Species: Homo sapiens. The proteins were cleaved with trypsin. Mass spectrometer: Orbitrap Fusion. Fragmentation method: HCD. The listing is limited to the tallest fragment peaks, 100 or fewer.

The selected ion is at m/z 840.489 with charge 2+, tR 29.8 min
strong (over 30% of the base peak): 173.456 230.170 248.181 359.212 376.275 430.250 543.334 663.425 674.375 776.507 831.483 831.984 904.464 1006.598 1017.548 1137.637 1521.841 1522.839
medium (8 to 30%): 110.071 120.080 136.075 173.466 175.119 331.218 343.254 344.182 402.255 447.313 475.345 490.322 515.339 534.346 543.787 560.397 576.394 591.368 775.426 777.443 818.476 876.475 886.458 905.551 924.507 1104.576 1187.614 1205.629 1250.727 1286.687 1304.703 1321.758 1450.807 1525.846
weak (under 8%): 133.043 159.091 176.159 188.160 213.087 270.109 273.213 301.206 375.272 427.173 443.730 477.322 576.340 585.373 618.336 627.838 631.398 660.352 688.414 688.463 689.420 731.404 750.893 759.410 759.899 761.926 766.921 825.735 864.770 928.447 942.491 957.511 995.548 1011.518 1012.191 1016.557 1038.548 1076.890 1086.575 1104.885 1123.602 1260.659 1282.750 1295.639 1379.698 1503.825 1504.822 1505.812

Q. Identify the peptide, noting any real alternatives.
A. [TMT6plex]-EALMTELSTVK[TMT6plex] - 99%

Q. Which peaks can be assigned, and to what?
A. [(376.275, "y1"), (475.345, "y2"), (576.394, "y3"), (663.425, "y4"), (776.507, "y5"), (905.551, "y6"), (1006.598, "y7"), (1137.637, "y8"), (1250.727, "y9"), (1321.758, "y10"), (359.212, "b1"), (430.250, "b2"), (543.334, "b3"), (674.375, "b4"), (775.426, "b5"), (904.464, "b6"), (1017.548, "b7"), (1104.576, "b8"), (1205.629, "b9"), (1304.703, "b10"), (886.458, "b6-H2O"), (1086.575, "b8-H2O"), (1187.614, "b9-H2O"), (1286.687, "b10-H2O"), (331.218, "a1"), (402.255, "a2"), (515.339, "a3"), (876.475, "a6"), (831.483, "precursor-H2O^2"), (344.182, "int(TEL)"), (230.170, "tag ion"), (831.984, "precursor-H2O^2 isotope")]

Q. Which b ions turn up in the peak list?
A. b1, b2, b3, b4, b5, b6, b7, b8, b9 and b10.

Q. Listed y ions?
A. y1, y2, y3, y4, y5, y6, y7, y8, y9 and y10.

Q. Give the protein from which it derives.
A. Early endosome antigen 1 (EEA1, Q15075), residues 849 to 859.